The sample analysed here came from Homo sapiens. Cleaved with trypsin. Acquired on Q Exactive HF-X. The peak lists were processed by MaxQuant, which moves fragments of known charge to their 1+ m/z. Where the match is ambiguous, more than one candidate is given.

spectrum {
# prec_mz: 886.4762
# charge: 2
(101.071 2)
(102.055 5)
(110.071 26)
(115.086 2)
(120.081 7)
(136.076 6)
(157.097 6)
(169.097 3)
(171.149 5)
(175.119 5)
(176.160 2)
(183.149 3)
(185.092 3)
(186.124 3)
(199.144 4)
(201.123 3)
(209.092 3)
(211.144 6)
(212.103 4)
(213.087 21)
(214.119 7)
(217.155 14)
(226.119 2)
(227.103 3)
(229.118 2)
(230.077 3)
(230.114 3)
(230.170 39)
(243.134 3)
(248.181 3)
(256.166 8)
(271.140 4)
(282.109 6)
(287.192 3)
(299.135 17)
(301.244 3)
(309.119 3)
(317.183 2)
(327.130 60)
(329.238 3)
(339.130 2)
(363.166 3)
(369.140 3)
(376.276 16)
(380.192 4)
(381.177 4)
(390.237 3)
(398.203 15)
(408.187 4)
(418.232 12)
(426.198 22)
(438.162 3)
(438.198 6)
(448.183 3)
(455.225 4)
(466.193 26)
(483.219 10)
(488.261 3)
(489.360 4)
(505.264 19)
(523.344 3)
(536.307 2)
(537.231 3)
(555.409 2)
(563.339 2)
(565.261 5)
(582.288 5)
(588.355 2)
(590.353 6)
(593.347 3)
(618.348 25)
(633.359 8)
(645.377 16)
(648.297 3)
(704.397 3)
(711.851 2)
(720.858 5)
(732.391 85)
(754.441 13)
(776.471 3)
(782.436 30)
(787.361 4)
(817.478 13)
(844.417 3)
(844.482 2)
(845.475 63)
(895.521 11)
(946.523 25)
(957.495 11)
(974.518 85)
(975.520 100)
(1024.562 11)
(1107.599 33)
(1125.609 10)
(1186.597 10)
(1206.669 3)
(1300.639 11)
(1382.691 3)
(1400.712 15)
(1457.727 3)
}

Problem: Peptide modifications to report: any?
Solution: Yes, specifically a TMT 6/10/11-plex tag on the N-terminus.

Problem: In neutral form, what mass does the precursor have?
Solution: 1770.938 Da, calculated as (m/z − 1.00728) × 2.

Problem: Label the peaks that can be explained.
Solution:
- Imm-E, 102.055
- y2-H2O, 199.144
- y2, 217.155
- whole tag, 230.170
- int VGV, 256.166
- int NVG, 271.140
- b1, 287.192
- int PDN, 327.130
- a2, 390.237
- b2, 418.232
- int PDNV, 426.198
- int PDNVG, 483.219
- b3, 505.264
- int PDNVGV, 582.288
- a4, 590.353
- b4, 618.348
- a5, 704.397
- b5, 732.391
- a6, 817.478
- b6, 845.475
- a7, 946.523
- b7-NH3, 957.495
- b7, 974.518
- b7 iso1, 975.520
- b9, 1186.597
- b10, 1300.639
- b11-NH3, 1382.691

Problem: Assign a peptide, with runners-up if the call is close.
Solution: [+229.1629]-GMSLNLEPDNVGVVV (near certain)

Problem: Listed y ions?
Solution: y2.

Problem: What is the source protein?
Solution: ATP synthase F(1) complex subunit alpha, mitochondrial (ATP5F1A, P25705), residues 104 to 118.

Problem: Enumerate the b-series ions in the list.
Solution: b1, b2, b3, b4, b5, b6, b7, b9 and b10.

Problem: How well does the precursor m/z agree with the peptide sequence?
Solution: Calculated m/z: 886.4767; error: -0.6 ppm.